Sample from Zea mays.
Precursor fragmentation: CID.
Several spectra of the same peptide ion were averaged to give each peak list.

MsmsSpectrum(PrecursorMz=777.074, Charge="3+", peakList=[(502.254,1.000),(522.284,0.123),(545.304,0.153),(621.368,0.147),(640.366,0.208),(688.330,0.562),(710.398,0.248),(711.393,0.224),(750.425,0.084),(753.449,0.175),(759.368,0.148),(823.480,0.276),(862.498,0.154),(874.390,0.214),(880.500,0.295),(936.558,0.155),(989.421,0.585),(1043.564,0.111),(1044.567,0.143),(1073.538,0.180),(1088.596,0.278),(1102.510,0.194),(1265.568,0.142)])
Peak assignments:
502.25	y4
688.33	y5 +W
759.37	y6 +A
874.39	y7 +D
989.42	y8 +D
1102.51	y9 +L
1265.57	y10 +Y
710.40	b7
823.48	b8 +I
936.56	b9 +L
711.39	b7 M+1
Potential peptides:
* ALPESVIILQYLDDAWPETR: very strong, 99%
Modifications: none
Chemical formula: C107H165N25O33
Calculated mass: 2328.2002 Da
Cleavages seen: 10 of 19
Stretches of unproven order: A1-I7, P17-R20